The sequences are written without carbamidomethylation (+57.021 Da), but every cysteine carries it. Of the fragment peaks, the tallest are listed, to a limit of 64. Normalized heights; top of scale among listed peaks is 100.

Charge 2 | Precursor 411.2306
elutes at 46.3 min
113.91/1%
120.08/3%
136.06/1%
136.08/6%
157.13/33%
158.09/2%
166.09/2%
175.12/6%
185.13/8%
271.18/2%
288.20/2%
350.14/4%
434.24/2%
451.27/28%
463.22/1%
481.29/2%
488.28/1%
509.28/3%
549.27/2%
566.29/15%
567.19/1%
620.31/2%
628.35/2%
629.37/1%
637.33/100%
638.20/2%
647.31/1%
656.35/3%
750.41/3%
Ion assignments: {"175.12": "y1", "288.20": "y2", "451.27": "y3", "566.29": "y4", "637.33": "y5", "750.41": "y6", "185.13": "b2", "158.09": "y1-NH3", "271.18": "y2-NH3", "434.24": "y3-NH3", "157.13": "a2", "350.14": "int(ADY)", "463.22": "int(IADY)", "136.08": "imm(Y)"}
Proposed sequence: AIADYLR (strong)
Mods: none | Chemical formula: C37H60N10O11 | Theoretical neutral mass: 820.4443 Da | Cleavages seen: 6 of 6 | Order not shown by the fragments: none

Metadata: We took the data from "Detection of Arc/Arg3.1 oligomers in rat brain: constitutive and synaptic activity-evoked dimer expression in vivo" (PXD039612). Sample origin: Rattus norvegicus. Proteolysis was carried out with trypsin. Tandem mass spectra were obtained on Orbitrap Exploris 480 by means of HCD fragmentation.